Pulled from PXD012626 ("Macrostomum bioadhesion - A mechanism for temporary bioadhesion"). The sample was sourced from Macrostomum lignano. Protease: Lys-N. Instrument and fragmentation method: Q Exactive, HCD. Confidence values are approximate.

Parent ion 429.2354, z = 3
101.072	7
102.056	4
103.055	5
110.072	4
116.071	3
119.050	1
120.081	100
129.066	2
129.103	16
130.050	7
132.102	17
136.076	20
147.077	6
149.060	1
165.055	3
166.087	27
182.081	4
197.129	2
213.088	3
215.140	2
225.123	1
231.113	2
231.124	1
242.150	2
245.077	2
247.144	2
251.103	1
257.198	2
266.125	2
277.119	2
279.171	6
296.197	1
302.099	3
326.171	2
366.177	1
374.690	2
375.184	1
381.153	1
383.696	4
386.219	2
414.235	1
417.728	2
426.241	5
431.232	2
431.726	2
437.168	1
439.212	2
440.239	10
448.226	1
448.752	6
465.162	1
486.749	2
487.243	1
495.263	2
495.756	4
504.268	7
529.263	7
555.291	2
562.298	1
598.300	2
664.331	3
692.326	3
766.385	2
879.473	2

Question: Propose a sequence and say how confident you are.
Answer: KKHQDELQFL - 0.99

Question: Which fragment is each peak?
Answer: 132.102 is y1 | 279.171 is y2 | 257.198 is b2 | 129.103 is b2^2 | 766.385 is b6 | 383.696 is b6^2 | 879.473 is b7 | 440.239 is b7^2 | 504.268 is b8^2 | 374.690 is b6-H2O^2 | 375.184 is b6-NH3^2 | 431.232 is b7-H2O^2 | 431.726 is b7-NH3^2 | 495.263 is b8-H2O^2 | 495.756 is b8-NH3^2 | 242.150 is internal-LQ | 245.077 is internal-DE | 266.125 is internal-HQ | 381.153 is internal-HQD | 101.072 is imm. Q | 102.056 is imm. E | 110.072 is imm. H | 120.081 is imm. F

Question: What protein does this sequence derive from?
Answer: Dynein, axonemal, light intermediate chain 1 (A0A1I8HJS7), residues 231 to 240 (not unique: other genes encoding it, 1).

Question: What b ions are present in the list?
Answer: b2, b6, b7 and b8.

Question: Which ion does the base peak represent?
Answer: mz=120.081; ion=imm. F; description=the immonium ion of phenylalanine